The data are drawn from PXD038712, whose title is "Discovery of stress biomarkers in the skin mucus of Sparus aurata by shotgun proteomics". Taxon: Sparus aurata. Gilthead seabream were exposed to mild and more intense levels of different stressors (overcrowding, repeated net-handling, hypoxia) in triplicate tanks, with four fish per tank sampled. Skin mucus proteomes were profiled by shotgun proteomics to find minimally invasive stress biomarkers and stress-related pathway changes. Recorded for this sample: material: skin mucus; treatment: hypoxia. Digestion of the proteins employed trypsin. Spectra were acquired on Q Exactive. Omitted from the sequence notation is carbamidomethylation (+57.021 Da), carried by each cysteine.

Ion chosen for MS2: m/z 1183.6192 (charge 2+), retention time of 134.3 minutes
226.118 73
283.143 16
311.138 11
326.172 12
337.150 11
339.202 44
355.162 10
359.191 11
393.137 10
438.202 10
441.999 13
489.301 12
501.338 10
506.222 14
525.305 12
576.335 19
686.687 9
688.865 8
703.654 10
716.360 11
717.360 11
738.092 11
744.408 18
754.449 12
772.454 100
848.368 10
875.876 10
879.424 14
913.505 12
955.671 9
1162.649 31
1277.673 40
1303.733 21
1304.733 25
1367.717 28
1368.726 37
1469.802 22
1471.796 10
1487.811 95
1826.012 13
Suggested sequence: FYTEPQLPLN[+0.9840]GGYIPVSLQTK
Confidence: fairly high
Competing matches: none found
PTMs: deamidation on N10
Chemical formula: C111H168N24O33
Explained intensity: 70%
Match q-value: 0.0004
Source protein: Signal transducer and activator of transcription (stat6, A0A671XTV0)
Location: 650-670
Protein's organism: Sparus aurata
Explained peaks: internal PQ 226.118 | a(2) 283.143 | b(2) 311.138 | internal PLN[+0.9840] 326.172 | internal EPQ-H2O 337.150 | internal PQL 339.202 | internal EPQ 355.162 | y(3)-NH3 359.191 | internal N[+0.9840]GGY 393.137 | y(4) 489.301 | internal PVSLQ 525.305 | y(5) 576.335 | y(14)^2 744.408 | y(7)-H2O 754.449 | y(7) 772.454 | b(7) 879.424 | y(17)^2 913.505 | y(11) 1162.649 | y(12) 1277.673 | y(14)-H2O 1469.802 | y(14) 1487.811 | y(17) 1826.012